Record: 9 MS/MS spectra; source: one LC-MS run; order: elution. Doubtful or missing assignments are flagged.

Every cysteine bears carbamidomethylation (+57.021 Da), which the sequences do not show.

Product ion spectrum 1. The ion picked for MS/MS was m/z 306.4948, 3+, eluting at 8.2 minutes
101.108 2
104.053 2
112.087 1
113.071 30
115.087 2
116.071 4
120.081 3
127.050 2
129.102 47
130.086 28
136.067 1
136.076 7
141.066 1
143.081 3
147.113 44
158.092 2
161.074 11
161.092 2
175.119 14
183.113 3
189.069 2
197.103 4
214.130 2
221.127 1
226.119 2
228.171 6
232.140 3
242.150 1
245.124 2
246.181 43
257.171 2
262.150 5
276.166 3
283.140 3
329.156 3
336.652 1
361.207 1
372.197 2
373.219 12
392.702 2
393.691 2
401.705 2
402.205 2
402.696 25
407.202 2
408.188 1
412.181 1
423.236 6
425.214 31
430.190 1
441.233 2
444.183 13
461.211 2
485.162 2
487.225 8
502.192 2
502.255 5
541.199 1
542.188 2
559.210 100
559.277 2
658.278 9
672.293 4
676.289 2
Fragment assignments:
147.113 y1+ +K
246.181 y2+ +V
361.207 y3+ +D
402.696 y7++
672.293 b6+
336.652 b6++
129.102 y1-H2O+
130.086 y1-NH3+
228.171 y2-H2O+
393.691 y7-H2O++
425.214 b4-NH3+
329.156 int(GRD)
444.183 int(GRDD)
502.192 int(RDDD)
101.108 immonium K
112.087 immonium R-NH3
Proposed sequence: LGRDDDVK 0.70

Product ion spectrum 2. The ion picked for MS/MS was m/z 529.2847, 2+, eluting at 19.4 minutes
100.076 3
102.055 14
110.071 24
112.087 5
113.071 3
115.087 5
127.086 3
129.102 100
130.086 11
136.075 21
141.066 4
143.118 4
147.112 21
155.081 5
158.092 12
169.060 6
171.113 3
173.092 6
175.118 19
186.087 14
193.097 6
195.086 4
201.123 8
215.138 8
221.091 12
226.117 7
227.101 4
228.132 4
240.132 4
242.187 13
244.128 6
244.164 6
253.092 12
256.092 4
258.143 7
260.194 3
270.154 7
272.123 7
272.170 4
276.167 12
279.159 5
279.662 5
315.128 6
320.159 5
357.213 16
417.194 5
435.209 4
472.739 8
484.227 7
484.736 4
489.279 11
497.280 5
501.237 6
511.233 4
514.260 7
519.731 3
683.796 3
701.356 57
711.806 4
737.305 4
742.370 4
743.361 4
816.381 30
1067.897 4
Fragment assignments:
175.118 y1+ +R
489.279 y4+ +TNV
701.356 y6+ +PD
816.381 y7+ +D
472.739 y8++ +K
242.187 b2+ +LK
357.213 b3+ +D
158.092 y1-NH3+
112.087 immonium R-NH3
Proposed sequence: LKDPDTNVR 0.85
Calculated monoisotopic mass: 1056.5564 Da | Backbone bonds with an ion: 5 of 8

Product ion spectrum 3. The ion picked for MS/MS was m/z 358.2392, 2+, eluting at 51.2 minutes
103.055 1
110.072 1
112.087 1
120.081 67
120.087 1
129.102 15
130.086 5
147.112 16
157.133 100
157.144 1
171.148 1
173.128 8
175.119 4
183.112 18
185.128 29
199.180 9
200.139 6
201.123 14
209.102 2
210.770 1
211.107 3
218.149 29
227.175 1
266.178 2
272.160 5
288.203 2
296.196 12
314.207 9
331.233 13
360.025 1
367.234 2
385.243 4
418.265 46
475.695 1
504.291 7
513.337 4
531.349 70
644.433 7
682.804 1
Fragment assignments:
147.112 y1+ +K
218.149 y2+ +A
331.233 y3+ +L
418.265 y4+ +S
531.349 y5+ +I
266.178 y5++
644.433 y6+ +L
185.128 b2+ +AL
385.243 b4+ +IS
129.102 y1-H2O+
130.086 y1-NH3+
200.139 y2-H2O+
201.123 y2-NH3+
314.207 y3-NH3+
513.337 y5-H2O+
367.234 b4-H2O+
157.133 a2+
199.180 int(LI-CO)
227.175 int(LI)
272.160 int(SLA)
Proposed sequence: ALISLAK 0.95
Calculated monoisotopic mass: 714.4640 Da | Backbone bonds with an ion: 6 of 6

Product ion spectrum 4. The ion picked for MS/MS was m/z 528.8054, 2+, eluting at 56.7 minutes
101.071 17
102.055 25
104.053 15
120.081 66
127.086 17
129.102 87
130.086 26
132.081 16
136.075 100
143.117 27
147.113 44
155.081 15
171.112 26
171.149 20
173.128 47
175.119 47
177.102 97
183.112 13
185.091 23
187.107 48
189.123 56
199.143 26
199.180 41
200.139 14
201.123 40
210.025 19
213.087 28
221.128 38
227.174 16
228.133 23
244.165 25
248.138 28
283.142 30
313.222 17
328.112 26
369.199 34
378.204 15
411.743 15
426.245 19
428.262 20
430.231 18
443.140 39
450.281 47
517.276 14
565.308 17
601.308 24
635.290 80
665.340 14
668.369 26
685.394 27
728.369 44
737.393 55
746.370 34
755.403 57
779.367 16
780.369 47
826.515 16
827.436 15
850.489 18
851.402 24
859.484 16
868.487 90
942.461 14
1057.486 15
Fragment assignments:
189.123 y2+ +LG
668.369 b7+
755.403 b8+ +S
378.204 b8++
868.487 b9+ +L
171.112 y2-H2O+
737.393 b8-H2O+
369.199 b8-H2O++
101.071 immonium Q
Proposed sequence: KQTGPGVSLLG 0.70

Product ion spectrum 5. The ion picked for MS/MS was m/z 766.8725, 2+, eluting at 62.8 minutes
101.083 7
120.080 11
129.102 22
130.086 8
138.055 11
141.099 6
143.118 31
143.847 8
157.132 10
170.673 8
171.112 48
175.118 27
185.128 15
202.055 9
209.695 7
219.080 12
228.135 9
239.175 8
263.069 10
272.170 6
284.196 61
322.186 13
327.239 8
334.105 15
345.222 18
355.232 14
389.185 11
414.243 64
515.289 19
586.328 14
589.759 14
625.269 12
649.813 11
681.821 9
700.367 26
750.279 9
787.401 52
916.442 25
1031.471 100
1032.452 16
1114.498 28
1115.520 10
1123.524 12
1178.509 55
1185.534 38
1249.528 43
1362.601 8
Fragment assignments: -
Proposed sequence: none found

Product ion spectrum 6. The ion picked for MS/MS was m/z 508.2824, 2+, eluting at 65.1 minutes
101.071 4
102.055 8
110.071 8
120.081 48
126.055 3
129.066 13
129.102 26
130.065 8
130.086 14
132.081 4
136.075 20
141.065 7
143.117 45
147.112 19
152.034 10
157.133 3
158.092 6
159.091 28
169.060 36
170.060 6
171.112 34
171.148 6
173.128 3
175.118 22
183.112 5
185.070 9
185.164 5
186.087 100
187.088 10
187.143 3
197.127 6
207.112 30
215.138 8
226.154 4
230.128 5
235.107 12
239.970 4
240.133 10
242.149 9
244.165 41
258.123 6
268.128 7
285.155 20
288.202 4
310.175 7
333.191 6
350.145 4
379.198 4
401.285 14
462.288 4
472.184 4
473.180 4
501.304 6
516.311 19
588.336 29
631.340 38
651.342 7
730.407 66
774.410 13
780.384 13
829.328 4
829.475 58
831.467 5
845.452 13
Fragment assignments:
147.112 y1+ +K
244.165 y2+ +P
501.304 y5+ +SAV
588.336 y6+ +S
774.410 y7+ +W
845.452 y8+ +A
171.112 b2+ +GL
242.149 b3+ +A
129.102 y1-H2O+
130.086 y1-NH3+
226.154 y2-H2O+
379.198 y7-NH3++
143.117 a2+
159.091 immonium W
Proposed sequence: GLAWSSAVPK 0.90
Calculated monoisotopic mass: 1014.5498 Da | Backbone bonds with an ion: 6 of 9 | Protein match: Guanylate kinase 1 (AXG93_4697s1230, A0A176VRJ8)
Likely interfering peptide: GQVVDDLLR [z=2] - y1+ 175.118, b2+ 186.087, b3+ 285.155, y2+ 288.202, y3+ 401.285, y4+ 516.311, y5+ 631.340, y6+ 730.407, y7+ 829.475

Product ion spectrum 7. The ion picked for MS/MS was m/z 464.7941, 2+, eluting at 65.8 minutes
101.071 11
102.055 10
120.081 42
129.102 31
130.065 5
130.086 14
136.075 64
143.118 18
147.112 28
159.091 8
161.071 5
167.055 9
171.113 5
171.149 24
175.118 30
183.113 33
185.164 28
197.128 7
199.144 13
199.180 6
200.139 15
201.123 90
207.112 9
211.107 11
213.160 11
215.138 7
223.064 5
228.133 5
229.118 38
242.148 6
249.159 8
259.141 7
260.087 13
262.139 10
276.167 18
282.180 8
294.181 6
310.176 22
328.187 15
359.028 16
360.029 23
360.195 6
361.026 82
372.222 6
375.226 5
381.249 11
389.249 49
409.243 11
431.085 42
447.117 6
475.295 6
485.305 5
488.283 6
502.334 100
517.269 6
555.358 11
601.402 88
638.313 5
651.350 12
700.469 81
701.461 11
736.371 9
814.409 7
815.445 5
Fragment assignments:
175.118 y1+ +R
276.167 y2+ +T
389.249 y3+ +L
502.334 y4+ +L
601.402 y5+ +V
700.469 y6+ +V
229.118 b2+ +EV
328.187 b3+ +V
259.141 y2-NH3+
372.222 y3-NH3+
485.305 y4-NH3+
211.107 b2-H2O+
310.176 b3-H2O+
409.243 b4-H2O+
102.055 a1+
201.123 a2+
171.149 int(VV-CO)
185.164 int(VL-CO)
197.128 int(LT-H2O)
199.144 int(VV)
213.160 int(VL)
215.138 int(LT)
Proposed sequence: EVVVLLTR 0.98
Calculated monoisotopic mass: 927.5753 Da | Backbone bonds with an ion: 6 of 7 | Protein match: 1-phosphatidylinositol 4-kinase (AXG93_461s1110, A0A176VDU4)

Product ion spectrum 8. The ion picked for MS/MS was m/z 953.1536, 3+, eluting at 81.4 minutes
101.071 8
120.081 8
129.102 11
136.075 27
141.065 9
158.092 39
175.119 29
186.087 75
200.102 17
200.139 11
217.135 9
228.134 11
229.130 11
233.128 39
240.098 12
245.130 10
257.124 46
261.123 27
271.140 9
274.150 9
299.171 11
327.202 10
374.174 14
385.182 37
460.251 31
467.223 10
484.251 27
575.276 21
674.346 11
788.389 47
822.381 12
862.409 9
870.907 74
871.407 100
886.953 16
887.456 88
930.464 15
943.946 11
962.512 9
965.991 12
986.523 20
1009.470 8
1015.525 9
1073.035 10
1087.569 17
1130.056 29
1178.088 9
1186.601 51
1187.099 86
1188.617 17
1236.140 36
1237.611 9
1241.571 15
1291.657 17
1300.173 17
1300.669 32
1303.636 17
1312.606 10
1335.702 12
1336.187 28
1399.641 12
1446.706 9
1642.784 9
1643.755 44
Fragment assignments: -
Proposed sequence: unassigned

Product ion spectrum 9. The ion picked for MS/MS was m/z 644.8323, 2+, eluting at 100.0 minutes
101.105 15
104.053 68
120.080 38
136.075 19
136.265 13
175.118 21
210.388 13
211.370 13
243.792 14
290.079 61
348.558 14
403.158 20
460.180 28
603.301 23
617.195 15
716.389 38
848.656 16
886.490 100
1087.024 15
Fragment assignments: -
Proposed sequence: no peptide assigned

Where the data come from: Taxonomy: Marchantia polymorpha. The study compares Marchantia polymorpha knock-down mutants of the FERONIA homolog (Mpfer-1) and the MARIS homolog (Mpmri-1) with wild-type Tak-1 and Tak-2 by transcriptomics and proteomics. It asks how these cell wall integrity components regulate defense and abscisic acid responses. Sample details: run type: fraction series; material: thallus with rhizoids; pooled conditions: Tak-1, Tak-2, Mpfer-1, Mpmri-1; extract: strong cation exchange fractionation; fraction: SCX fraction 7. The protease here was trypsin. MS2 spectra: HCD, acquired on Q Exactive Plus.